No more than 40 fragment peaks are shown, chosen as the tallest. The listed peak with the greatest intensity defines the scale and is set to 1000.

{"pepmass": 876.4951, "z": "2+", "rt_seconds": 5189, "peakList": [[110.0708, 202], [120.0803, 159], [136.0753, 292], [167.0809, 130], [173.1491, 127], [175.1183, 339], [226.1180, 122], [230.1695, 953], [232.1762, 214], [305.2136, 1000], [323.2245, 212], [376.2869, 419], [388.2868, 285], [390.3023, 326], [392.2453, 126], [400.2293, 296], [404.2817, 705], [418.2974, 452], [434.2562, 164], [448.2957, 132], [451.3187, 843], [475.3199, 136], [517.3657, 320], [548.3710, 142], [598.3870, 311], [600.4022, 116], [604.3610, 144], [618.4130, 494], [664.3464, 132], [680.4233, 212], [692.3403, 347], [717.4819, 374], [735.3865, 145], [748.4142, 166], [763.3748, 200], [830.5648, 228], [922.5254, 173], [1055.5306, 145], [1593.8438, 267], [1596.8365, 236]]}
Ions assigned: 120.08 (immonium F) | 136.08 (immonium Y) | 305.21 (cleaved tag) | 390.30 (a1) | 418.30 (b1) | 451.32 (y1) | 475.32 (b2) | 598.39 (y2) | 604.36 (b3) | 680.42 (y3-NH3) | 748.41 (b5) | 1055.53 (b8)
Rank 1: [+304.2071]-LGEGSYGSVFK[+304.2071] (confidence 0.99)
Calculated monoisotopic mass: 1750.9751 Da
Error: +0.3 ppm
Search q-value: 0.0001
From protein: Serine/threonine-protein kinase 3 (Stk3, Q9JI10)
Precursor neutral mass: 1750.976 Da

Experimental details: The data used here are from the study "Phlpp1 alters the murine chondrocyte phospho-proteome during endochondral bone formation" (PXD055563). Sample organism: Mus musculus. Experimental condition: material: chondrocytes; extract: total protein (unenriched); fraction: 12. Peptides were produced with trypsin as the protease. The measurements were made on Orbitrap Fusion Lumos.